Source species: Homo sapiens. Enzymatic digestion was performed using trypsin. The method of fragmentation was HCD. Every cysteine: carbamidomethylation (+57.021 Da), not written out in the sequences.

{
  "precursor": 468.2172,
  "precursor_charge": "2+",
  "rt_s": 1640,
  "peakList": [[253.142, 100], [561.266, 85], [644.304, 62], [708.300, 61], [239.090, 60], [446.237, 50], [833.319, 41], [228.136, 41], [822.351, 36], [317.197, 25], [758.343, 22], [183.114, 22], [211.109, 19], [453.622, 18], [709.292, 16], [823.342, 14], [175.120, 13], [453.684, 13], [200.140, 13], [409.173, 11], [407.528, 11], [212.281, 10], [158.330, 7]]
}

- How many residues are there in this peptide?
  Length: 8 residues.

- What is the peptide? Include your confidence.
  LNM(+15.99)DEAAR
Chance of being right: 0.99
Competing matches: none close

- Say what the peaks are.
  175.12 is y1, 200.14 is a2, 211.11 is b2-17, 228.14 is b2, 317.20 is y3, 446.24 is y4, 561.27 is y5, 644.30 is y6-64, 708.30 is y6, 758.34 is y7-64, 822.35 is y7

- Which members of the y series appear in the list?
  y1, y3, y4, y5, y6 and y7.